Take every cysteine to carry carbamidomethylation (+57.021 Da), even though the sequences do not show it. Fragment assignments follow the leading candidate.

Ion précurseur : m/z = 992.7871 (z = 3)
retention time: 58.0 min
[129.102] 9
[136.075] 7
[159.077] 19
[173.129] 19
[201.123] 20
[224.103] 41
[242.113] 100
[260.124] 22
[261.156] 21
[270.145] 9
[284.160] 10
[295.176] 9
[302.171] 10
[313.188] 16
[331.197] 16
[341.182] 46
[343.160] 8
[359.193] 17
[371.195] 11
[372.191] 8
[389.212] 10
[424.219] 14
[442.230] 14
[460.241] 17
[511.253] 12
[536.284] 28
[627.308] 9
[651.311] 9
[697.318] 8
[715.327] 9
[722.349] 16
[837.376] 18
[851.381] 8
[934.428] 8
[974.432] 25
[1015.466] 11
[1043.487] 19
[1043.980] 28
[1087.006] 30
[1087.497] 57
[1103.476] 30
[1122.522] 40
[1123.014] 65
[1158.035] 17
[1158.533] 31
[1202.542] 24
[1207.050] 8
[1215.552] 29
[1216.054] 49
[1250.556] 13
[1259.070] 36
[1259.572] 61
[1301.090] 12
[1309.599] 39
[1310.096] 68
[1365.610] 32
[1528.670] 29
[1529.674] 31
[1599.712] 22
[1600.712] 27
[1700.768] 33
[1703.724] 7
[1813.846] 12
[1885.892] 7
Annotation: 261.156 [y2 +NK], 389.212 [y3 +Q], 536.284 [y4 +F], 651.311 [y5 +D], 722.349 [y6 +A], 837.376 [y7 +D], 974.432 [y8 +H], 1103.476 [y9 +E], 1202.542 [y10 +V], 1365.610 [y11 +Y], 1528.670 [y12 +Y], 1599.712 [y13 +A], 1700.768 [y14 +T], 1813.846 [y15 +L], 1043.487 [y19^2+], 1087.006 [y20^2+ +S], 1122.522 [y21^2+ +A], 1158.035 [y22^2+ +A], 1215.552 [y23^2+ +N(deam)], 1259.070 [y24^2+ +S], 1309.599 [y25^2+ +T], 159.077 [b2 +AS], 260.124 [b3 +T], 359.193 [b4 +V], 460.241 [b5 +T], 129.102 [y1-H2O], 372.191 [y3-NH3], 934.428 [y16-NH3^2+], 1207.050 [y23-NH3^2+], 1250.556 [y24-NH3^2+], 1301.090 [y25-NH3^2+], 242.113 [b3-H2O], 341.182 [b4-H2O], 442.230 [b5-H2O], 715.327 [b8-H2O], 1259.572 [b15-NH3], 331.197 [a4], 173.129 [internal TV-CO], 201.123 [internal TV], 284.160 [internal TVT-H2O], 302.171 [internal TVT], 136.075 [imm(Y)], 1043.980 [y19^2+ iso1], 1123.014 [y21^2+ iso1], 1158.533 [y22^2+ iso1], 1216.054 [y23^2+ iso1], 1310.096 [y25^2+ iso1], 1529.674 [y12 iso1], 1600.712 [y13 iso1]
Interpretation: ASTVTSN(deam)AASGGSALTAYYVEHDADFQNK - 65%

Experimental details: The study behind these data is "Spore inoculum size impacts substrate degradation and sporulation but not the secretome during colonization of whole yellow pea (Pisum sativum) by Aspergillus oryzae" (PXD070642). The study's record names Lathyrus oleraceus and Aspergillus oryzae RIB40. Sample conditions: material: aqueous extract of colonized pea; time: 7 days; medium: whole yellow pea (solid-state fermentation). For digestion, trypsin was used. MS used: Orbitrap Exploris 480.